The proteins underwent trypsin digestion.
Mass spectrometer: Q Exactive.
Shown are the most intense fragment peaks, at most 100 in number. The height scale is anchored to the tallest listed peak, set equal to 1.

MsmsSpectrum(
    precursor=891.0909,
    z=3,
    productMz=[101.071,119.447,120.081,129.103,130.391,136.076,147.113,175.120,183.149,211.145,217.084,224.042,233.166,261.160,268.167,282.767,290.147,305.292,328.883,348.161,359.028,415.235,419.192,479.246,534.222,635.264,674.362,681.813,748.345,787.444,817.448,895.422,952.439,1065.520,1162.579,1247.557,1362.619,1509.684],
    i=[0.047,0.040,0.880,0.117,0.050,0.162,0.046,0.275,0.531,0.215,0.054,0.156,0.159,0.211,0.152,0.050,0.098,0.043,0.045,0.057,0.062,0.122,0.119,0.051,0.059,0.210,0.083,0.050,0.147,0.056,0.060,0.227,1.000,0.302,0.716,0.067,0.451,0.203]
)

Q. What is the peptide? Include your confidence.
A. IFIYHIDDTEDFPIGFLTDEDR
Conf.: almost certain, 99%

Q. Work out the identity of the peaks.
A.
m/z 952.439: y8
m/z 120.081: F immonium
m/z 1162.579: y10
m/z 183.149: int. PI-CO
m/z 1362.619: b11
m/z 1065.520: y9
m/z 175.120: y1
m/z 895.422: y7
m/z 211.145: int. PI
m/z 261.160: b2
m/z 635.264: y5
m/z 1509.684: b12
m/z 136.076: Y immonium
m/z 233.166: a2
m/z 268.167: int. PIG
m/z 748.345: y6
m/z 415.235: int. FPIG
m/z 419.192: y3
m/z 290.147: y2
m/z 674.362: b5
m/z 534.222: y4
m/z 787.444: b6
m/z 217.084: int. DT
m/z 681.813: b11(2+)

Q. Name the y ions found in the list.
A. y1, y2, y3, y4, y5, y6, y7, y8, y9 and y10.

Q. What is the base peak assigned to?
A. The peak at m/z 952.439 is assigned to y8, which represents the last 8 residues (GFLTDEDR), charge 1+.